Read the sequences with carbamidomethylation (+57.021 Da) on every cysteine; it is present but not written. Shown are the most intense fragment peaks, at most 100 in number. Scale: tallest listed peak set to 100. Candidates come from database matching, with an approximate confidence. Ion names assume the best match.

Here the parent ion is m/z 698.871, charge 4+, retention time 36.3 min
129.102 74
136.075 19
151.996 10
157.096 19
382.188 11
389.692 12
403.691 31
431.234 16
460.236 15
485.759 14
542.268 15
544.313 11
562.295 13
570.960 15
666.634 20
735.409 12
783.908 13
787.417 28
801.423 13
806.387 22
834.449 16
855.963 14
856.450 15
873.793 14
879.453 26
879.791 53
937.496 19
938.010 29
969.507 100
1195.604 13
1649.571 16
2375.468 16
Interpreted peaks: 431.234: y3 +QQR, 544.313: y4 +L, 801.423: y6 +EQ, 969.507: y8 +PA, 735.409: y12(2+), 855.963: y14(2+) +LQ, 937.496: y15(2+) +Y, 879.453: y22(3+), 157.096: b2 +GV, 806.387: b8, 403.691: b8(2+), 460.236: b9(2+) +I, 1195.604: b11 +YL, 787.417: b14(2+) +QLH, 570.960: b15(3+) +H, 129.102: a2, 136.075: imm(Y), 879.791: y22(3+) isotope
Hits:
1. GVGPDKDHIYLQLHHLPAEQLQQR, 99%
PTMs: none
Molecular formula: C124H194N38O36
Theoretical neutral mass: 2791.4518 Da
Share of listed intensity explained: 70%
Source protein: Succinate dehydrogenase [ubiquinone] flavoprotein subunit, mitochondrial (sdha-1, Q09508)
Residues: 337-360
Protein's organism: Caenorhabditis elegans
Neutral mass: 2791.455 Da

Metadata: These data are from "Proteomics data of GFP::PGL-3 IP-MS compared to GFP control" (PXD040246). Organism of origin: Caenorhabditis elegans. Sample details: material: embryos; treatment: heat stress (26 °C); extract: GFP-Trap immunoprecipitation. Digest: trypsin. Instrument used: Orbitrap Exploris 480. Fragmentation used: HCD.